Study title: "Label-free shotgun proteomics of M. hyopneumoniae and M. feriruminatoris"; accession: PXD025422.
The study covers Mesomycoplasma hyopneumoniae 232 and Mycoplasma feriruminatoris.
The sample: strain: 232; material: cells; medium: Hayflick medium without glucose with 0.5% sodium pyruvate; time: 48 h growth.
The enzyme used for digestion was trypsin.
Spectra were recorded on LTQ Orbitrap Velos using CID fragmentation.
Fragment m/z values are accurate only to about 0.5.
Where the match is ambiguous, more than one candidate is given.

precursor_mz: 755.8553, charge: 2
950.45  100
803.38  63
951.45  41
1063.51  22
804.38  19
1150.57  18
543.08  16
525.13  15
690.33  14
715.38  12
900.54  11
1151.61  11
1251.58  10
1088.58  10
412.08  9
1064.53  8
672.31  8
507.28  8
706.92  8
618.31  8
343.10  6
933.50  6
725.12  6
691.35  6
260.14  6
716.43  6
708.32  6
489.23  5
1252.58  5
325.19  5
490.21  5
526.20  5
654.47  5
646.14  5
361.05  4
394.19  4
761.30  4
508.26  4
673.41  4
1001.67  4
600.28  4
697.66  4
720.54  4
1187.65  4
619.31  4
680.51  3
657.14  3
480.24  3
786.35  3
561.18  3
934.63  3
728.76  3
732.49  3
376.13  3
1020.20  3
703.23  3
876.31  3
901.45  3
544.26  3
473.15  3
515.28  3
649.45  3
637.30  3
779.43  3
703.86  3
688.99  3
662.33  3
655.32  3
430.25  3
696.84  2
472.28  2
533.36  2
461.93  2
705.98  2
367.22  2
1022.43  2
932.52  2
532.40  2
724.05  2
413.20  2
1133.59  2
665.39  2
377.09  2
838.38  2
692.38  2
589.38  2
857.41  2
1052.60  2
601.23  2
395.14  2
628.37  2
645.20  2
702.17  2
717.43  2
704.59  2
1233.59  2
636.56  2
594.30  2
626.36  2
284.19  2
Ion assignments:
260.14	y2
343.10	b4-NH3
430.25	b5-NH3
472.28	y4-H2O
490.21	y4
619.31	y5
690.33	b7-NH3
691.35	b7-NH3 iso1
715.38	y6-H2O
716.43	y6-H2O iso1
786.35	y7-H2O
804.38	y7
933.50	y8-H2O
934.63	y8-H2O iso1
951.45	y8
1064.53	y9
1133.59	y10-H2O
1151.61	y10
1233.59	b12-H2O
1251.58	b12
Candidate: SNGTSLFANEDDLK
Confidence in the match: 99%
Competing matches: none in contention
Modifications: none
Calculated mass: 1509.6947 Da
Mass error: +0.9 ppm
Intensity explained: 25%
Bonds covered: 7 of 13